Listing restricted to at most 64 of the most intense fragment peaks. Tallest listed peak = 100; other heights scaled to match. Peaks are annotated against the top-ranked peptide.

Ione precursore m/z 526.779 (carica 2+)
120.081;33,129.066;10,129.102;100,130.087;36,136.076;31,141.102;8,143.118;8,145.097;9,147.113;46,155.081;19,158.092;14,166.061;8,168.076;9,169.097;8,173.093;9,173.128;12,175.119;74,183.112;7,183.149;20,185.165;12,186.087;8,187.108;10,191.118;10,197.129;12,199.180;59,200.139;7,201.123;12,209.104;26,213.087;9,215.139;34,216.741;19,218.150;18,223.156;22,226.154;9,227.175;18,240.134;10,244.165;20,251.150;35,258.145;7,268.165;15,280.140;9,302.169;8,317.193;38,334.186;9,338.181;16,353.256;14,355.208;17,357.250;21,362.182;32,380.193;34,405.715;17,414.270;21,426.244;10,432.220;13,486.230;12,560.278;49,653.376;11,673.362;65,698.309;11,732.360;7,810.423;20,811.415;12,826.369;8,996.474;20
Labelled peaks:
mz,ion
175.12,y1
317.19,y3
432.22,y4
560.28,y5
673.36,y6
810.42,y7
405.72,y7^2
380.19,b3
158.09,y1-NH3
362.18,b3-H2O
302.17,b5-H2O^2
215.14,a2
Sequence: EIHLQDAAR
Estimated confidence: very high
Next best: n/a
Theoretical neutral mass: 1051.5411 Da
Matched intensity: 30%
Bond coverage: 6 of 8
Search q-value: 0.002
Residues the ladder does not order: E1-I2

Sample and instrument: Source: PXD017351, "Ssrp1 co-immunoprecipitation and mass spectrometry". Species sampled: Mus musculus. The study asks how the histone H2A/H2B chaperone FACT silences endogenous retroviruses in mouse embryonic stem cells. To find Ssrp1 interaction partners, HA-tagged Ssrp1 was immunoprecipitated from mouse embryonic stem cells and compared with cells expressing the HA tag alone. The sample: strain: E14 embryonic stem cells; material: cells; treatment: bait: 3HA-Ssrp1; extract: anti-HA immunoprecipitation. Protein digestion was performed with trypsin. Measured on Q Exactive (HCD).